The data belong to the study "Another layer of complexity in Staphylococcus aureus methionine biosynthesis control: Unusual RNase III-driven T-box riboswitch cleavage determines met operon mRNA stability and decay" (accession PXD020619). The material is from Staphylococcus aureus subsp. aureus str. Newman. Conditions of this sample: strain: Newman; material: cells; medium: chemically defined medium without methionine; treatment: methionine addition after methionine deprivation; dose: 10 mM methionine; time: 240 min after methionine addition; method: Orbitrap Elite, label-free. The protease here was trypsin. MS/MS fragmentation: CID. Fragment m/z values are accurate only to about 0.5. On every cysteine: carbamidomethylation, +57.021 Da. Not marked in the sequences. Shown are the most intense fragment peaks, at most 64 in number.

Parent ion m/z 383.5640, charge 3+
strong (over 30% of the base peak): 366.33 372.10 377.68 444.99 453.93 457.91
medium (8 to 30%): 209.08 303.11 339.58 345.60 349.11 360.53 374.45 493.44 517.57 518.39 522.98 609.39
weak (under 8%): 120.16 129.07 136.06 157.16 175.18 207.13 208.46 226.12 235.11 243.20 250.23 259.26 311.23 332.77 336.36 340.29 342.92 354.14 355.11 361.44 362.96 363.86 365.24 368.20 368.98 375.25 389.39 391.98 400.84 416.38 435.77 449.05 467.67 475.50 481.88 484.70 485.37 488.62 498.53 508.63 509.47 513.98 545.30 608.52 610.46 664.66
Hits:
* NKELFTIKR (confident, 99%)
Mods: none
Molecular formula: C52H89N15O14
Precursor error: -1.0 ppm
Share of listed intensity explained: 45%
Bond coverage: 7 of 8
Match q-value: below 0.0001
Source protein: Uncharacterized protein (NWMN_0024, A0A0H3K660)
Species: Staphylococcus aureus
Measured neutral mass: 1147.670 Da
Peak assignments: 120.16 imm F, 175.18 y1+, 209.08 y3++, 303.11 y2+ or y7+++, 345.60 y8+++, 372.10 b3+, 377.68 precursor-H2O+++, 416.38 y3+, 444.99 y7-H2O++, 453.93 y7++, 485.37 b4+, 517.57 y4+